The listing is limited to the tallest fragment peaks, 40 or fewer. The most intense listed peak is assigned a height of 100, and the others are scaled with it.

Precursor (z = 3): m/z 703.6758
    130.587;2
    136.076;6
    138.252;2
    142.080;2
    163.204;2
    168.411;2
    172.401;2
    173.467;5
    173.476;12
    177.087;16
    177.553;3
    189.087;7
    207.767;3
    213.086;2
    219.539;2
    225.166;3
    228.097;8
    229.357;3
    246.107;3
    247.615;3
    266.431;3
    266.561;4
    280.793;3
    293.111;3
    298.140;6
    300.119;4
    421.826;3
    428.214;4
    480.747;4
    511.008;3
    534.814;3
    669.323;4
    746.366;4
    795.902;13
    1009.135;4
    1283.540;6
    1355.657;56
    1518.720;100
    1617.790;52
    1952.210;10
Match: DPSKIKWGDAGAEYVVESTG
Estimated confidence: fairly high
Theoretical neutral mass: 2108.0062 Da
Mass error: -0.3 ppm
Share of listed intensity explained: 68%
From protein: Glyceraldehyde-3-phosphate dehydrogenase (GAPDH, P04406)
Precursor neutral mass: 2108.006 Da
Order not shown by the fragments: D1-P2, I5-E13, V16-S18, T19-G20
Assignments:
    130.587;2 <?>
    136.076;6 <immonium Y>
    138.252;2 <?>
    142.080;2 <?>
    163.204;2 <?>
    168.411;2 <?>
    172.401;2 <?>
    173.467;5 <?>
    173.476;12 <?>
    177.087;16 <y2>
    177.553;3 <?>
    189.087;7 <ST internal>
    207.767;3 <?>
    213.086;2 <b2>
    219.539;2 <?>
    225.166;3 <?>
    228.097;8 <?>
    229.357;3 <?>
    246.107;3 <y3-H2O>
    247.615;3 <?>
    266.431;3 <?>
    266.561;4 <?>
    280.793;3 <?>
    293.111;3 <EY internal>
    298.140;6 <?>
    300.119;4 <b3>
    421.826;3 <?>
    428.214;4 <b4>
    480.747;4 <?>
    511.008;3 <?>
    534.814;3 <?>
    669.323;4 <b13-H2O++>
    746.366;4 <?>
    795.902;13 <?>
    1009.135;4 <?>
    1283.540;6 <?>
    1355.657;56 <b13>
    1518.720;100 <b14>
    1617.790;52 <b15>
    1952.210;10 <?>

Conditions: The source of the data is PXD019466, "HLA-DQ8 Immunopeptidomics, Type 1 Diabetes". Material from Homo sapiens was analysed. Experimental condition: material: B lymphoblastoid cells (EBV-transformed), HLA-DQ8 immunopurified peptides; extract: anti-HLA-DQ immunoaffinity, acid elution. Sample preparation did not include digestion with a protease. Measured on Orbitrap Fusion.